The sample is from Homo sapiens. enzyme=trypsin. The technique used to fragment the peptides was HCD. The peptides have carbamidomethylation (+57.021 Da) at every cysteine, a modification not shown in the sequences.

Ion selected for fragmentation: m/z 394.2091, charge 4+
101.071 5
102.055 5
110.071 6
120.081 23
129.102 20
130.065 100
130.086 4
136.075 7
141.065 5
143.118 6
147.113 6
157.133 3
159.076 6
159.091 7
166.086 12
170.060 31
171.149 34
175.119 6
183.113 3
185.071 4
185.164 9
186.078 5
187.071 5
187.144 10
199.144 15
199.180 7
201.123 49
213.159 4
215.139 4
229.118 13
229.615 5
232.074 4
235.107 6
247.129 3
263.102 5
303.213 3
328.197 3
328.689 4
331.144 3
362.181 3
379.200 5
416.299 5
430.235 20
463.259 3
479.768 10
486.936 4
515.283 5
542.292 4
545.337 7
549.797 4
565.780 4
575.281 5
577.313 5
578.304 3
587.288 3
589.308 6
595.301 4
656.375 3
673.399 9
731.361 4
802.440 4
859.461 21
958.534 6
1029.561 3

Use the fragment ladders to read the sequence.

Precursor: m/z 394.2091; charge: 4+; neutral mass: 1572.807 Da.

The y ions, taken from the C-terminus, build up from water plus a proton (19.018):
y1 147.113: +128.095 = K
y2 303.213: +156.100 = R
y3 416.299: +113.086 = L/I
y4 545.337: +129.038 = E
y5 673.399: +128.062 = Q
y6 802.440: +129.041 = E
y7 859.461: +57.021 = G
y8 958.534: +99.073 = V
y9 1029.561: +71.027 = A
Last y -> MH+ (whole peptide): 544.25 = unidentified residues

From these steps alone: [gap 544.25]AVGEQELRK. I and L are not distinguished.

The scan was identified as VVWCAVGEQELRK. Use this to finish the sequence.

- VVWC[+57.0215]: calculated 544.247, observed 544.25
Peptide mass: 1572.808 Da (calculated).

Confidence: very strong
Explained peaks:
- 147.11: y1
- 303.21: y2
- 416.30: y3
- 545.34: y4
- 673.40: y5
- 802.44: y6
- 859.46: y7
- 430.24: y7^2
- 958.53: y8
- 479.77: y8^2
- 1029.56: y9
- 515.28: y9^2
- 595.30: y10^2
- 199.14: b2
- 129.10: y1-H2O
- 130.09: y1-NH3
- 656.38: y5-NH3
- 328.20: y5-H2O^2
- 328.69: y5-NH3^2
- 171.15: a2
- 331.14: internal-CAV
- 101.07: immonium Q
- 102.06: immonium E
- 159.09: immonium W